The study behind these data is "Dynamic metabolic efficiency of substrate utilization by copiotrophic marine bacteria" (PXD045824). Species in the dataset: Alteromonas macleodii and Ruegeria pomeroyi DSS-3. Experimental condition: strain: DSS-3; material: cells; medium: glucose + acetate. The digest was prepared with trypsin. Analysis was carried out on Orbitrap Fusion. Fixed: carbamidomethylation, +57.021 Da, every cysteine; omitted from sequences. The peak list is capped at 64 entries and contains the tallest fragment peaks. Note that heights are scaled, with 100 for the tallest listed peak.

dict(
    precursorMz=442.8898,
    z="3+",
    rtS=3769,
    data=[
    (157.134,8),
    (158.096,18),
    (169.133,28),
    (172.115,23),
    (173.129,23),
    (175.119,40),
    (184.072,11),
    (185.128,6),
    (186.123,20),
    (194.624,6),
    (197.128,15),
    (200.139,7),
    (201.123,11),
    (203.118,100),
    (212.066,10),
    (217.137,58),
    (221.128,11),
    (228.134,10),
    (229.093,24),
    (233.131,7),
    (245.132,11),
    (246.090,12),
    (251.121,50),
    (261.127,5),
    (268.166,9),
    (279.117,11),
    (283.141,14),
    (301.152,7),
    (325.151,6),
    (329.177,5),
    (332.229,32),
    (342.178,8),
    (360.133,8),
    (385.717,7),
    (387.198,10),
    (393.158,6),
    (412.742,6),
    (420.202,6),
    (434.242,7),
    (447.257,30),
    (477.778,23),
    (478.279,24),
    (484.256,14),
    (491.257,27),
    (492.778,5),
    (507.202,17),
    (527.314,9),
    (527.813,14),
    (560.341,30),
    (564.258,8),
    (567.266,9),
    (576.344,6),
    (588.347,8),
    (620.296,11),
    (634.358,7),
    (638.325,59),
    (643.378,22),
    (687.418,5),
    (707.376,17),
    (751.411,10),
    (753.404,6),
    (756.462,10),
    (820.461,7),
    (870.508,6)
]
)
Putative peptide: FMNNLM[Oxidation]IDGKK
Estimated probability: 99%
Other possibilities: nothing close
Modified residues: oxidation on M6
Elemental formula: C57H95N15O17S2
Calculated monoisotopic mass: 1325.6472 Da
Precursor error: +0.3 ppm
Intensity explained: 25%
Bonds covered: 7 of 10
Taxon: Ruegeria pomeroyi
Neutral mass: 1325.648 Da
Fragment annotation:
  251.121 a2
  279.117 b2
  301.152 int(DGK)
  332.229 y3
  342.178 int(NNL)
  360.133 int(MNN)
  393.158 b3
  447.257 y4
  507.202 b4
  560.341 y5
  643.378 y6-CH4SO
  707.376 y6
  756.462 y7-CH4SO
  820.461 y7
  870.508 y8-CH4SO